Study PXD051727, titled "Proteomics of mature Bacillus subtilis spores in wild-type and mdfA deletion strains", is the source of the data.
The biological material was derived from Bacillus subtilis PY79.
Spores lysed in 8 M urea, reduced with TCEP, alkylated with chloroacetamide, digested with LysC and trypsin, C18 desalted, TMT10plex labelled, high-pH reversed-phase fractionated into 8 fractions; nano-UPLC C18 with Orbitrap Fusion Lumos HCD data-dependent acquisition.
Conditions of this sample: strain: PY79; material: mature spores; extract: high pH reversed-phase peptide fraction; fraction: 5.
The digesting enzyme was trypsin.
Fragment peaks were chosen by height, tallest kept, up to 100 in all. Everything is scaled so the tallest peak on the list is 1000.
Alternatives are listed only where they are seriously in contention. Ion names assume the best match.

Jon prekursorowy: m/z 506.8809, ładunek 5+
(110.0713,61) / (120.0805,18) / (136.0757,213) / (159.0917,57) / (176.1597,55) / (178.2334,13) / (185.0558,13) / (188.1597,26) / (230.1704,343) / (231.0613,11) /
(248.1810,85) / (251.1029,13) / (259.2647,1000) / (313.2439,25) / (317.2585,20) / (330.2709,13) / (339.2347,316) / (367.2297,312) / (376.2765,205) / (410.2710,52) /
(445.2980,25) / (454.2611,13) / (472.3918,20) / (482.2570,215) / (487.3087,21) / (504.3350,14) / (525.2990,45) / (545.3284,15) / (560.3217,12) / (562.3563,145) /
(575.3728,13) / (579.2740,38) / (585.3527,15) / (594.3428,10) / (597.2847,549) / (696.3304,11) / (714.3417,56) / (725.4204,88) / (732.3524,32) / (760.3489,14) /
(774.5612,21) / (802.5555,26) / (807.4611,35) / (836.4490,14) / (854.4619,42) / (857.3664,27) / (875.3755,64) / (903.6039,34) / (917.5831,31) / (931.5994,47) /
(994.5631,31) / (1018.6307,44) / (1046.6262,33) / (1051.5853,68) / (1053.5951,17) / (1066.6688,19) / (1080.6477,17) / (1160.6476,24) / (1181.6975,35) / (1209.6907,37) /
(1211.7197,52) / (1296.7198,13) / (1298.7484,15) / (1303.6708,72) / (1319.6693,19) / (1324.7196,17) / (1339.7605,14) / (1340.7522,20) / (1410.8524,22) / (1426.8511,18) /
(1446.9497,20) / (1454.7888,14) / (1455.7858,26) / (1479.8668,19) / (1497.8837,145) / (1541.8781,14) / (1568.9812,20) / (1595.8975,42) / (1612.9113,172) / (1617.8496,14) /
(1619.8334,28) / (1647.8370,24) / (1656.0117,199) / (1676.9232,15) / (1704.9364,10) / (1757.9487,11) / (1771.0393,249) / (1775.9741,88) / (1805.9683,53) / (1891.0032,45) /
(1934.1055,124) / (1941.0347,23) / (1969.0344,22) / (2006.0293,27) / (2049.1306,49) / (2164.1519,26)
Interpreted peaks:
* 110.0713 = imm(H)
* 136.0757 = imm(Y)
* 159.0917 = imm(W)
* 230.1704 = whole tag
* 231.0613 = internal-DD
* 339.2347 = a1
* 367.2297 = b1
* 376.2765 = y1
* 445.2980 = internal-SK[TMT6plex]
* 454.2611 = a2
* 482.2570 = b2
* 487.3087 = internal-K[TMT6plex]E
* 545.3284 = y2-NH3
* 560.3217 = internal-DSK[TMT6plex]
* 562.3563 = y2
* 579.2740 = b3-H2O
* 597.2847 = b3
* 725.4204 = y3
* 732.3524 = a4
* 760.3489 = b4
* 802.5555 = internal-SK[TMT6plex]K[TMT6plex]
* 836.4490 = y4-H2O
* 854.4619 = y4
* 857.3664 = b5-H2O
* 875.3755 = b5
* 917.5831 = internal-DSK[TMT6plex]K[TMT6plex]
* 931.5994 = internal-SK[TMT6plex]K[TMT6plex]E
* 1211.7197 = y5
* 1319.6693 = b7
* 1568.9812 = y6
* 1656.0117 = y7
* 1676.9232 = b8
* 1771.0393 = y8
* 1805.9683 = b9
* 1934.1055 = y9
* 1941.0347 = a10
* 1969.0344 = b10
* 2049.1306 = y10
* 2164.1519 = y11
Peptide: [TMT6plex]-HDDYDSK[TMT6plex]K[TMT6plex]EYWK[TMT6plex]
How sure: 99%
Modified residues: a TMT 6/10/11-plex tag on the N-terminus, a TMT 6/10/11-plex tag on K7, a TMT 6/10/11-plex tag on K8 and a TMT 6/10/11-plex tag on K12
Molecular formula: C105[13C]16H180N22[15N]4O32
Theoretical neutral mass: 2529.3675 Da
Error: +0.2 ppm
Explained intensity: 57%
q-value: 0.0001
Protein match: Spore coat protein G (cotG, P39801)
Position in protein: 172-183
Organism: Bacillus subtilis
Neutral mass: 2529.368 Da
Order not fixed by the main ion series: none